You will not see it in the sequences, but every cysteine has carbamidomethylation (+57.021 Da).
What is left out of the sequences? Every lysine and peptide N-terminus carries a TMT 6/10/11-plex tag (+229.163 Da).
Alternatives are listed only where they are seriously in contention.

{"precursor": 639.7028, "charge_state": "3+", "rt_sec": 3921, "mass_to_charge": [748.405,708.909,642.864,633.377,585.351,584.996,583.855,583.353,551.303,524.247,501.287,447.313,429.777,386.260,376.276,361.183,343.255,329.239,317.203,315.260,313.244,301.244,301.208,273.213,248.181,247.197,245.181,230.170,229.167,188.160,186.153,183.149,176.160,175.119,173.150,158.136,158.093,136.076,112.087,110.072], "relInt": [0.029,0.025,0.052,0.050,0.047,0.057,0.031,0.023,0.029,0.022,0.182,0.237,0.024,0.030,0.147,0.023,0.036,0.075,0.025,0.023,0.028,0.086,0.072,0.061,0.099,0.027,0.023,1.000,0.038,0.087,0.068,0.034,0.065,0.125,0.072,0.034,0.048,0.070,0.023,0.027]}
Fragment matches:
whole tag: 230.17
y2: 447.31
b3: 501.29
y1: 376.28
a1: 301.24
b1: 329.24
b8++: 642.86
y4: 633.38
b7++: 585.35
b2: 386.26
y5: 748.41
y9++: 708.91
b4++: 429.78
Assignment: VGDKPVDDADAK (99%)
Modified residues: only the fixed ones
Calculated monoisotopic mass: 1916.0823 Da
Precursor error: +2.2 ppm
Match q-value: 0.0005
Protein match: Uncharacterized protein (EMIHUDRAFT_363397, R1DGJ0)
Residues: 4-15
Organism: Emiliania huxleyi
Neutral mass: 1916.087 Da

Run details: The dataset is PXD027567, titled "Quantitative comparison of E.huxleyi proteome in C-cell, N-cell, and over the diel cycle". Species: Emiliania huxleyi. The proteins were cleaved with trypsin. Spectra were acquired by HCD fragmentation; the instrument was Q Exactive HF.